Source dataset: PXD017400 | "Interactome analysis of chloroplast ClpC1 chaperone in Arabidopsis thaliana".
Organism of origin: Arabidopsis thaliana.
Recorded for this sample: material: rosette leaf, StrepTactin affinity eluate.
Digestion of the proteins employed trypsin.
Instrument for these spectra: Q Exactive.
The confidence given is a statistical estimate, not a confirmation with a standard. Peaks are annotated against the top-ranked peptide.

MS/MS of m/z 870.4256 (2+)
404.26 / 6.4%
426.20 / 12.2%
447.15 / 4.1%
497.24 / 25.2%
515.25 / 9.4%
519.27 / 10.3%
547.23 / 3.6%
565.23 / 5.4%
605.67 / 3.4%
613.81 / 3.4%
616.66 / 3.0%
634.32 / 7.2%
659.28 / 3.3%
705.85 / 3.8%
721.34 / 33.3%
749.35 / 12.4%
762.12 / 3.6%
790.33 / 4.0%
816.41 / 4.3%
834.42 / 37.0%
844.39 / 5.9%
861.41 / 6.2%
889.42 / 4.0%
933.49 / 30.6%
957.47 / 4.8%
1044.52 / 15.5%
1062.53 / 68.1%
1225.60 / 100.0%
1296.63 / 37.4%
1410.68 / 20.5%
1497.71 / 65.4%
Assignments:
519.27: y4
721.34: y6
834.42: y7
933.49: y8
1062.53: y9
1225.60: y10
1296.63: y11
1410.68: y12
705.85: y12(2+)
1497.71: y13
749.35: y13(2+)
515.25: b5
816.41: y7-18
1044.52: y9-18
426.20: b4-18
497.24: b5-18
790.33: b7-17
861.41: parent-18(2+)
Peptide call: EISNAYEVLSDDEKK [0.99]
Chemical formula: C74H118N18O30
Theoretical neutral mass: 1738.8261 Da
Bonds covered: 9 of 14
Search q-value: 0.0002
Precursor neutral mass: 1738.837 Da
Order not shown by the fragments: E1-I2, S10-D11, D12-K15